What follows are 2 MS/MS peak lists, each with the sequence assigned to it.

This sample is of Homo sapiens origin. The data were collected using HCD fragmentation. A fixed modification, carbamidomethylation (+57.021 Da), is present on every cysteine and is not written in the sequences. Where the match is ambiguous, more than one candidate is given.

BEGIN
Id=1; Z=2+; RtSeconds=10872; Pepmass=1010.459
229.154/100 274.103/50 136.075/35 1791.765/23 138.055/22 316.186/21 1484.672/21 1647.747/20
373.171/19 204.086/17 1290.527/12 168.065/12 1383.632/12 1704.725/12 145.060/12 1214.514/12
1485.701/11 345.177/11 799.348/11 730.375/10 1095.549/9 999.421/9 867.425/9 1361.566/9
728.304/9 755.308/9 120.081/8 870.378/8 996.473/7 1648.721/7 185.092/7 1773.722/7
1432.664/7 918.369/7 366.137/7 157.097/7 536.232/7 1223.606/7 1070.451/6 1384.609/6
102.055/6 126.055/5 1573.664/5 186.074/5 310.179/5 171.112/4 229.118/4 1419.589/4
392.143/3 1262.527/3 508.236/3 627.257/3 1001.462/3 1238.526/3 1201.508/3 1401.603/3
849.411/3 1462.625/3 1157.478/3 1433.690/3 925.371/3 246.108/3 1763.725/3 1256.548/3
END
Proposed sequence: SGEVYTCQVEHPSVMSPL (99%)
Theoretical neutral mass: 2018.9078 Da; Cleavages seen: 11 of 17; Measured neutral mass: 2018.903 Da
Labelled peaks:
* 102.06 = immonium E
* 136.08 = immonium Y
* 145.06 = b2
* 157.10 = int(PS-CO)
* 185.09 = int(PS)
* 229.12 = int(EV)
* 229.15 = y2
* 246.11 = a3
* 274.10 = b3
* 316.19 = y3
* 345.18 = a4
* 373.17 = b4
* 508.24 = a5
* 536.23 = b5
* 730.38 = y7
* 925.37 = b8
* 996.47 = y9
* 1001.46 = precursor-H2O²⁺
* 1095.55 = y10
* 1223.61 = y11
* 1290.53 = b11
* 1383.63 = y12
* 1484.67 = y13
* 1647.75 = y14
* 1704.73 = b15
* 1791.77 = b16

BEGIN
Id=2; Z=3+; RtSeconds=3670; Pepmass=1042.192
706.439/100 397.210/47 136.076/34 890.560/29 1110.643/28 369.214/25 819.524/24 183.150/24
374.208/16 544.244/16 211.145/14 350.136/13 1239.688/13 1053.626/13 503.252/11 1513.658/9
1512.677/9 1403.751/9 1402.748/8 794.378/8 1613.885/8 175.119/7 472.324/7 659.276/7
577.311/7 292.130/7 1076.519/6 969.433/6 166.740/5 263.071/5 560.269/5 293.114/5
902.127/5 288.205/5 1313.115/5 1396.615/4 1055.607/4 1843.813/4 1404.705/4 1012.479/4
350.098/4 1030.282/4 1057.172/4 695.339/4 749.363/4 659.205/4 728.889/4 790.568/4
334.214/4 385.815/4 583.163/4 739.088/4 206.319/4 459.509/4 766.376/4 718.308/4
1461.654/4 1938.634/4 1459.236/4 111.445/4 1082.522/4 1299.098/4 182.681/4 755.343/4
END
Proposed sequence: [+42.0106]-TGIVMDSGDGVTHTVPIYEGYALPHAILR (90%)
Theoretical neutral mass: 3123.5699 Da; Cleavages seen: 10 of 28; Measured neutral mass: 3123.554 Da
Labelled peaks:
* 136.08 = immonium Y
* 175.12 = y1
* 183.15 = int(PI-CO)
* 211.15 = int(PI)
* 288.21 = y2
* 292.13 = int(GYA)
* 293.11 = int(YE)
* 350.14 = int(YEG)
* 374.21 = int(PIY)
* 472.32 = y4
* 503.25 = int(PIYE)
* 706.44 = y6
* 819.52 = y7
* 890.56 = y8
* 1053.63 = y9
* 1110.64 = y10
* 1239.69 = y11
* 1402.75 = y12
* 1403.75 = y12 13C